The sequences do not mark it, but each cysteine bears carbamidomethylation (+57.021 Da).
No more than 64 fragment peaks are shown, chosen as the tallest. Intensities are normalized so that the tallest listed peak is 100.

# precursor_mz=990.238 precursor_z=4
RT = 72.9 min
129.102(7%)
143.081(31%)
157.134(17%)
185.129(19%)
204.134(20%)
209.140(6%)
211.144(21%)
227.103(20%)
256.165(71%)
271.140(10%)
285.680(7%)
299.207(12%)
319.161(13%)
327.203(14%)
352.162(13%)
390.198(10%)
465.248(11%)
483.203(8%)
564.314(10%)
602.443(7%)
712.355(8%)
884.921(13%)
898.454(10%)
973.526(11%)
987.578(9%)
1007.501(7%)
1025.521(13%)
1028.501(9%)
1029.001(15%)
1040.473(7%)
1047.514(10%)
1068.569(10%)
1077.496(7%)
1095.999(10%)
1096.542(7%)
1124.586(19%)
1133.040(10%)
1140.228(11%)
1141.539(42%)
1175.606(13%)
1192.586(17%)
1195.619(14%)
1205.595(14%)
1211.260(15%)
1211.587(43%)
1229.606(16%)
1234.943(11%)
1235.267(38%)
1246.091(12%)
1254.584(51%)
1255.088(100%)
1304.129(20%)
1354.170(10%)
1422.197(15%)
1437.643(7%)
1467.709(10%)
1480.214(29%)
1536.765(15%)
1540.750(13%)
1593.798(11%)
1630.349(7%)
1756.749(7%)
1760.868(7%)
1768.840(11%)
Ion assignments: y2 = 204.134, y3 = 319.161, y4 = 390.198, y8 = 1047.514, y9 = 1175.606, y11 = 1467.709, y14 = 1768.840, y14++ = 884.921, y17++ = 1028.501, y19++ = 1141.539, y21++ = 1254.584, y22++ = 1304.129, y24++ = 1422.197, y32+++ = 1211.260, y33+++ = 1234.943, b2 = 143.081, b3 = 256.165, b4 = 327.203, y1-H2O = 129.102, y19-NH3++ = 1133.040, y21-NH3++ = 1246.091, b29-NH3++ = 1540.750, a4 = 299.207, internal DHV = 352.162, internal IDHV = 465.248, y17++ isotope = 1029.001, y32+++ isotope = 1211.587, y33+++ isotope = 1235.267, y21++ isotope = 1255.088
ID: AALAGGTTMIIDHVVPEPESSLTEAYEKWREWADGK (confidence 90%)
Molecular formula: C176H269N45O57S
From protein: Dihydropyrimidinase-related protein 3 (DPYSL3, Q14195)
Order taken from the database: G5-D12, H13-V14, P16-E17, P18-E19, S20-L22, T23-A25, Y26-E27, W29-W32, G35-K36

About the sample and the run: The sample was obtained from Homo sapiens. Sample conditions: clinical group: histologically normal; time: fetal; material: ovary; extract: basic reversed-phase peptide fractionation; method: basic reversed-phase fractionation, LTQ Orbitrap Elite; fraction: 01. The protease used was trypsin. MS/MS fragmentation: HCD.